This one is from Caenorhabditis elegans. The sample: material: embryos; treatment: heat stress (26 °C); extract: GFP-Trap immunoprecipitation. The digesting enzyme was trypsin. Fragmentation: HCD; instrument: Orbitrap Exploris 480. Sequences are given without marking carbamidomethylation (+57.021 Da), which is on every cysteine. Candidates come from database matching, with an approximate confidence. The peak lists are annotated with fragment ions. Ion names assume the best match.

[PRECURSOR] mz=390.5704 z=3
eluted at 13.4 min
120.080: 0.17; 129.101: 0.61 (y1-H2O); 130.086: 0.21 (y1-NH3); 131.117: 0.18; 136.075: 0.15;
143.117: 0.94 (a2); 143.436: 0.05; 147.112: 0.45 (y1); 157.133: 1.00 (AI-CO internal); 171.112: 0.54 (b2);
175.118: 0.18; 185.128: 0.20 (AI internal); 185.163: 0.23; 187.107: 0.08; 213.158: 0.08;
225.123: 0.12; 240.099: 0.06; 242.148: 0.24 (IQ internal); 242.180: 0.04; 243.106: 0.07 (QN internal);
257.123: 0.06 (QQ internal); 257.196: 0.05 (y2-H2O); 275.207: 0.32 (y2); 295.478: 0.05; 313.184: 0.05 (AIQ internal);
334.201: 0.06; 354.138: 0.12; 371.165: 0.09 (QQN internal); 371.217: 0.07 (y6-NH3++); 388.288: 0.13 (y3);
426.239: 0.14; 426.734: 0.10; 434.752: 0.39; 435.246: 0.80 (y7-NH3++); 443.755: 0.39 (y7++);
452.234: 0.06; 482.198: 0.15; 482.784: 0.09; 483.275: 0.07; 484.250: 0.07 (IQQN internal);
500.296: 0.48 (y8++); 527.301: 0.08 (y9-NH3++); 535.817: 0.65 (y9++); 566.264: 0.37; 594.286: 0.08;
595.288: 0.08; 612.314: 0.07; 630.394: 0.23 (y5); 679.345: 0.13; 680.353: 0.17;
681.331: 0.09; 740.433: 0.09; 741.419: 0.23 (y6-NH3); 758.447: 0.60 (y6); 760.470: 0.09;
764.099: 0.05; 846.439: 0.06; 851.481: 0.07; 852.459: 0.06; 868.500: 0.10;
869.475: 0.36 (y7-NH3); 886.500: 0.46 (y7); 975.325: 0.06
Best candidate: VAIQQNQIKK (high)
Modified residues: none; Monoisotopic mass: 1168.6928 Da; Mass error: -2.9 ppm; Share of listed intensity explained: 69%; Cleavages seen: 8 of 9; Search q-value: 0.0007; Protein: Egg-laying defective protein 27 (egl-27, Q09228); Taxon: Caenorhabditis elegans; Precursor neutral mass: 1168.689 Da; Order not fixed by the main ion series: N6-Q7